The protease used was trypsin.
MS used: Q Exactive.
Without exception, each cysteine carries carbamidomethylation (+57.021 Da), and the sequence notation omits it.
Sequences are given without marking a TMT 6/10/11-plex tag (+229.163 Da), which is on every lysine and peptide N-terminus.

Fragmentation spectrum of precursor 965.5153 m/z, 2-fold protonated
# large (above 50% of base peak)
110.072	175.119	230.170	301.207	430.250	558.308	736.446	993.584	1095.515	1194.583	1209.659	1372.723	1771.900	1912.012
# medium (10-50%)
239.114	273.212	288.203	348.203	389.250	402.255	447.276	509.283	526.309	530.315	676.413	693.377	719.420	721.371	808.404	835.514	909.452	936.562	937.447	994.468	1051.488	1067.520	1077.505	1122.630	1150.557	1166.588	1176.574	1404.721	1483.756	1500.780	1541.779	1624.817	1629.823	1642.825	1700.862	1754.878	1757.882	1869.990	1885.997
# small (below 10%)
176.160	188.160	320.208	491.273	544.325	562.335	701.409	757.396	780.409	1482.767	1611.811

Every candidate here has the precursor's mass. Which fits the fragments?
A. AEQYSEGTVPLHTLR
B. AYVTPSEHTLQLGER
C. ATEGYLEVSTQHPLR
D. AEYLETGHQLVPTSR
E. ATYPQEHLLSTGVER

Result: A, AEQYSEGTVPLHTLR. Matches among the b and y ions: 25 for A, 3 for B, 6 for C, 5 for D and 4 for E.

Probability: 99%
Explained peaks:
175.119	y1
288.203	y2
389.250	y3
526.309	y4
736.446	y6
835.514	y7
936.562	y8
993.584	y9
1122.630	y10
1209.659	y11
1372.723	y12
1500.780	y13
1629.823	y14
301.207	b1
430.250	b2
558.308	b3
721.371	b4
808.404	b5
937.447	b6
994.468	b7
1095.515	b8
1194.583	b9
1404.721	b11
1541.779	b12
1642.825	b13
509.283	y4-NH3
719.420	y6-NH3
1482.767	y13-H2O
1483.756	y13-NH3
1611.811	y14-H2O
1077.505	b8-H2O
1176.574	b9-H2O
1624.817	b13-H2O
273.212	a1
402.255	a2
530.315	a3
693.377	a4
780.409	a5
909.452	a6
1067.520	a8
1166.588	a9
239.114	HT internal
348.203	PLH internal
562.335	PLHTL internal
110.072	imm H
230.170	tag ion